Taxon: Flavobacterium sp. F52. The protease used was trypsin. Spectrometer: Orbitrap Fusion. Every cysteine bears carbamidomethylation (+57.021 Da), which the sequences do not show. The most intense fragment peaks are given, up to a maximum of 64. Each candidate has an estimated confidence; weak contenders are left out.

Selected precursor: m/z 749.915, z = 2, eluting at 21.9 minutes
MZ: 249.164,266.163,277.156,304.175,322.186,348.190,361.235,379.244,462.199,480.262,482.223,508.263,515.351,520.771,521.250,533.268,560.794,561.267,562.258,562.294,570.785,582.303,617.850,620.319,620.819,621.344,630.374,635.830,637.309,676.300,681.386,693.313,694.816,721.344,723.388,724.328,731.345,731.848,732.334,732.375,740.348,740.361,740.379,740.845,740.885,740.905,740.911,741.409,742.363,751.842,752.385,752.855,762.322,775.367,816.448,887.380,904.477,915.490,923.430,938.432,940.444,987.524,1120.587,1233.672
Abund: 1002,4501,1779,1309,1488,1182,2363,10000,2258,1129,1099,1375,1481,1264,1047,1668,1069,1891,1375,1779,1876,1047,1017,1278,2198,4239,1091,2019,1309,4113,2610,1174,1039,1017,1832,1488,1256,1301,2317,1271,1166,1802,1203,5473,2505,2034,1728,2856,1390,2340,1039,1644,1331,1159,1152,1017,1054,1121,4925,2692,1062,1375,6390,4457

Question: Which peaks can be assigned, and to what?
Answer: 515.351 y5 | 630.374 y6 | 1120.587 y10 | 560.794 y10^2+ | 1233.672 y11 | 681.386 y12^2+ | 266.163 b2 | 379.244 b3 | 521.250 b9^2+ | 570.785 b10^2+ | 620.319 b11^2+ | 361.235 b3-H2O | 621.344 b5-H2O | 740.911 prec-H2O^2+ | 741.409 prec-NH3^2+

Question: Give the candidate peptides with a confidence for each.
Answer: HKLPYETDGVVIK, secure

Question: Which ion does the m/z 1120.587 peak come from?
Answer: m/z 1120.587 represents y10, namely the last 10 residues (PYETDGVVIK), charge 1+.